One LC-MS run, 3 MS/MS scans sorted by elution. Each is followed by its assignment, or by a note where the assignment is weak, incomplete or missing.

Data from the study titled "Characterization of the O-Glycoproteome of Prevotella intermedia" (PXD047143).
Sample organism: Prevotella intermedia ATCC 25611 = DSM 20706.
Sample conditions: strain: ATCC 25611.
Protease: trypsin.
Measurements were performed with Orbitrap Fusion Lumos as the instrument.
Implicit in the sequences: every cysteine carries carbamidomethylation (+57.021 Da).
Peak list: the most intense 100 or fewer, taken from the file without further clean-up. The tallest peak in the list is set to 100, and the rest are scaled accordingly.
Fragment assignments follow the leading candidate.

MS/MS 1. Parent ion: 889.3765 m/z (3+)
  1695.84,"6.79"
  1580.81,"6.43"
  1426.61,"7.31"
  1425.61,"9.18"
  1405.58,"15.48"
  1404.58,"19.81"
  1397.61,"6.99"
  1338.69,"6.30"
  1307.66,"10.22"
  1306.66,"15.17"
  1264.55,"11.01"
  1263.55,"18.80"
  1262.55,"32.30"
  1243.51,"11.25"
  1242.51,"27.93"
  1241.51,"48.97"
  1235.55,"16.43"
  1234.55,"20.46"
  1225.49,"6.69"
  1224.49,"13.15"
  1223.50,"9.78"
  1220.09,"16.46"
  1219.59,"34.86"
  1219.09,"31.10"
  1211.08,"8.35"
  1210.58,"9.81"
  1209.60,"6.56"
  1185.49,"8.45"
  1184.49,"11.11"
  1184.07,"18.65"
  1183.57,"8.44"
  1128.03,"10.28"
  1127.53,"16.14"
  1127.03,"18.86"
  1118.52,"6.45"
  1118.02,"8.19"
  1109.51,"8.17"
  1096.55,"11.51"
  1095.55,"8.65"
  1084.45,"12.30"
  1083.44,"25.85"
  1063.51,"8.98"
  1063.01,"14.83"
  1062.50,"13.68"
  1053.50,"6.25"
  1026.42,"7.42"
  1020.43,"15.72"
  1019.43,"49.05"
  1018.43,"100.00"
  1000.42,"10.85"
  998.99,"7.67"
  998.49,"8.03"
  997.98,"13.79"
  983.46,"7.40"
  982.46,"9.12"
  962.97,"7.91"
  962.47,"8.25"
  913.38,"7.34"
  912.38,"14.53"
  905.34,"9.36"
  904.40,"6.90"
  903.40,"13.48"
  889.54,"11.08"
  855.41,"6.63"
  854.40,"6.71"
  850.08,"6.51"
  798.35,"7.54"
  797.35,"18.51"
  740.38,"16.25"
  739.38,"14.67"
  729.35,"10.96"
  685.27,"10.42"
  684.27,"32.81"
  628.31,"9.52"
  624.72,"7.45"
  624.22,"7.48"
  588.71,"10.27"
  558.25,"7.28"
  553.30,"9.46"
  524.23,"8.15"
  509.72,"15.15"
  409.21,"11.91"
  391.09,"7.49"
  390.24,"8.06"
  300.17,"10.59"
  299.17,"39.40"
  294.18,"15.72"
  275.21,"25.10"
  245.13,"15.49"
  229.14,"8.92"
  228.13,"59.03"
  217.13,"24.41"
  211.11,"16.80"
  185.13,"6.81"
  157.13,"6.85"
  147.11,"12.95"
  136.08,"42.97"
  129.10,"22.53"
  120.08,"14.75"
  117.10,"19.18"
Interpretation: unidentified

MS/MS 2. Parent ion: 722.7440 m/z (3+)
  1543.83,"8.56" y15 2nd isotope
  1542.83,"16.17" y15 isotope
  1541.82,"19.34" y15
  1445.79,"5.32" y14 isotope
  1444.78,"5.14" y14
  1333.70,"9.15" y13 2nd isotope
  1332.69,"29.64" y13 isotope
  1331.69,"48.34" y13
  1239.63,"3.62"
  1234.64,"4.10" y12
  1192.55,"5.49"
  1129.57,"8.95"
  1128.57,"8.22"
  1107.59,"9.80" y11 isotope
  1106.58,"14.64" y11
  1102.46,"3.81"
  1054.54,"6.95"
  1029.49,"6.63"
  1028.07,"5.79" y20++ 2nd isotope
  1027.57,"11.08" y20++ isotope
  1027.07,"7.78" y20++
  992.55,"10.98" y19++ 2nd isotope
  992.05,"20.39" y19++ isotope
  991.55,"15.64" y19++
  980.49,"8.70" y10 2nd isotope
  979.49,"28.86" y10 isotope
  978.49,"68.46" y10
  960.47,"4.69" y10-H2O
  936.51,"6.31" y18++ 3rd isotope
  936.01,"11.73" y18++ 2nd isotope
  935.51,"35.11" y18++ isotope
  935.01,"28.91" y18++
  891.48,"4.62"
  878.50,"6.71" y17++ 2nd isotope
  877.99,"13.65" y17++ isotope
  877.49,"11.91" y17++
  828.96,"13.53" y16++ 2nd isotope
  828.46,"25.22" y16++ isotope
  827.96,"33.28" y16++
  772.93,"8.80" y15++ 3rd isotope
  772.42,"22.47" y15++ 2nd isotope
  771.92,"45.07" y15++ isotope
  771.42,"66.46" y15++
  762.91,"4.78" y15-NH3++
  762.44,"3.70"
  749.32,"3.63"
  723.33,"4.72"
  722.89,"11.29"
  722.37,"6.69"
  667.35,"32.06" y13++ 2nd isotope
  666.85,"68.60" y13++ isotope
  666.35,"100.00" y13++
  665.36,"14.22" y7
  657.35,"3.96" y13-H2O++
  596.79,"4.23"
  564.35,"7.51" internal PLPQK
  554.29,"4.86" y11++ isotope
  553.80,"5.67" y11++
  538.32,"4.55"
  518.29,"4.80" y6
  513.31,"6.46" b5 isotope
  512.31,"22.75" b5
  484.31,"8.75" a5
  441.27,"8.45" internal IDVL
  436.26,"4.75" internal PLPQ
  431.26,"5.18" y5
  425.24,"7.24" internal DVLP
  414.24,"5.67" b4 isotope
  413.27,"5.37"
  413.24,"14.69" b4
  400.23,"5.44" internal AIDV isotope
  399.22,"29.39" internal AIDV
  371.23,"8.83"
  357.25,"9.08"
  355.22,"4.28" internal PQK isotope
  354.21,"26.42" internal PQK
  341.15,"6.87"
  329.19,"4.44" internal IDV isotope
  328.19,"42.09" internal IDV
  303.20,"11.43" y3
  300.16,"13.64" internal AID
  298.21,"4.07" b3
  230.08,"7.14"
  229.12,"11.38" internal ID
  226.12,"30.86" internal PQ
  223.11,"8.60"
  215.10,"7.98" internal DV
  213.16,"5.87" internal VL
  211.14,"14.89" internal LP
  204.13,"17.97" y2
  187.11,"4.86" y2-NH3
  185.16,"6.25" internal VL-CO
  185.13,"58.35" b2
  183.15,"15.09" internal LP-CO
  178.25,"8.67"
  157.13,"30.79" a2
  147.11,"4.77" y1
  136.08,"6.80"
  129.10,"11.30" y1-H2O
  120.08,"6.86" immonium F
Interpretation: IAIDVLPLPQKPTDFSGAVGK - 0.99
Molecular formula: C100H164N24O29 | Theoretical neutral mass: 2165.2096 Da | Bonds covered: 17 of 20 | Order not shown by the fragments: P12-D14, G17-A18

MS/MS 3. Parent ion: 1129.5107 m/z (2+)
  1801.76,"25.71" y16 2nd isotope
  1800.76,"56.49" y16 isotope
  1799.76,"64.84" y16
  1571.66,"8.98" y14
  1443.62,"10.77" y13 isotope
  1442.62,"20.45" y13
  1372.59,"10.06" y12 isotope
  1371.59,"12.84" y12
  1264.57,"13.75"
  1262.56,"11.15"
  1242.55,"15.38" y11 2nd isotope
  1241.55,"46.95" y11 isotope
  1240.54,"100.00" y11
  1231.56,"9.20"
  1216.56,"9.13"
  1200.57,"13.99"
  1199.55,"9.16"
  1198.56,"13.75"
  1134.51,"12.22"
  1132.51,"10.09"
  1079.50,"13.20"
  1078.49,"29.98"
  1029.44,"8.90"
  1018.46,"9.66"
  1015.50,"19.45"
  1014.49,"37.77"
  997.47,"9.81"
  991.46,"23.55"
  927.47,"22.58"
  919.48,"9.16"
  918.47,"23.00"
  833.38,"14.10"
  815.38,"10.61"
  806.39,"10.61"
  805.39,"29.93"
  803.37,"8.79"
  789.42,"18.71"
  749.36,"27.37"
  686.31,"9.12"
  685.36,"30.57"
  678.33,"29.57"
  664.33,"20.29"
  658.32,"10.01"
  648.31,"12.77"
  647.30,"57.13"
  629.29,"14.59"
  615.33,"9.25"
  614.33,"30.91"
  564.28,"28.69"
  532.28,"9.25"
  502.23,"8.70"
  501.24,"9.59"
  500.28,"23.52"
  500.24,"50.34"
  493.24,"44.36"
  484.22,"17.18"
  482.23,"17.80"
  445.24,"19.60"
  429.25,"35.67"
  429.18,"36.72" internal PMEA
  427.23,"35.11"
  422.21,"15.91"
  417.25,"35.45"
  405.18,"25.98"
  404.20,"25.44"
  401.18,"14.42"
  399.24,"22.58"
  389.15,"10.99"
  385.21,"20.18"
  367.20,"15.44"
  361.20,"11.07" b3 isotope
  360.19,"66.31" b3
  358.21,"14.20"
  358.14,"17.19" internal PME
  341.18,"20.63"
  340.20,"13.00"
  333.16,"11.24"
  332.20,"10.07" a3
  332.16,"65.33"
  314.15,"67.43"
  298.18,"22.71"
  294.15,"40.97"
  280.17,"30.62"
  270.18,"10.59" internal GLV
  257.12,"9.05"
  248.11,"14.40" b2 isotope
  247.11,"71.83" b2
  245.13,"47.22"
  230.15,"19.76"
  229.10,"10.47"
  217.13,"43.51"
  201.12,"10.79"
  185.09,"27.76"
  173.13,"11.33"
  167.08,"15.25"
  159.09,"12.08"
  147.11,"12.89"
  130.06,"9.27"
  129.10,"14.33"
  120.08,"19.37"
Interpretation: [+26.0157]-YGLVPMEAMPESYSAENTSR - 0.40; alternatively other - 0.60